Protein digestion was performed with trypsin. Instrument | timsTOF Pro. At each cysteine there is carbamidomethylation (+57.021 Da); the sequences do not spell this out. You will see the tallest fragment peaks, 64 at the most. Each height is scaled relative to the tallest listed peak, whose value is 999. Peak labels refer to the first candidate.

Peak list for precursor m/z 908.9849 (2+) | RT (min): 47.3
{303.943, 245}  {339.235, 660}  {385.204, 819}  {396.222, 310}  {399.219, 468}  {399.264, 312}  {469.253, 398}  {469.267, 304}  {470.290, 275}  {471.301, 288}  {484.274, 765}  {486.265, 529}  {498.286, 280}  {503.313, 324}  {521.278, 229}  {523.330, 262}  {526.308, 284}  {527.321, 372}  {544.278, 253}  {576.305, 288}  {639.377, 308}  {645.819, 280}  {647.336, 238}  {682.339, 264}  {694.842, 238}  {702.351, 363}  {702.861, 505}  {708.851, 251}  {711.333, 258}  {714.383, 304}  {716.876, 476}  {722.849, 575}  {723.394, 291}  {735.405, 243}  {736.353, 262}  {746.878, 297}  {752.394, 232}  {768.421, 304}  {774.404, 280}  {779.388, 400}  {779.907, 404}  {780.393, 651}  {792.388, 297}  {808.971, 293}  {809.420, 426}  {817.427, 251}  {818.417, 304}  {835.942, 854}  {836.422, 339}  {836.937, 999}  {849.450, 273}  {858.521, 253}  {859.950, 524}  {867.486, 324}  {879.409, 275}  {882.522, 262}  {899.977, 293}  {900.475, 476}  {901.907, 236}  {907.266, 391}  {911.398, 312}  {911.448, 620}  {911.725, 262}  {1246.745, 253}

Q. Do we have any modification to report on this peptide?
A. No, none to report.

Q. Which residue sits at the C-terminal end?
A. K = lysine.

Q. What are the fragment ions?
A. {"639.377": "y5", "768.421": "y6 +E", "867.486": "y7 +V", "716.876": "y12^2+", "774.404": "y13^2+ +D", "385.204": "b4", "498.286": "b5 +L", "849.450": "b8 +VHD", "722.849": "b13^2+", "779.388": "b14^2+ +L", "835.942": "b15^2+ +I", "470.290": "a5", "899.977": "precursor-18^2+", "900.475": "precursor-17^2+", "399.219": "int GIDL"}

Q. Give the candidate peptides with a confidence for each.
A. VGIDLVHDTVEHELIK, probability 0.99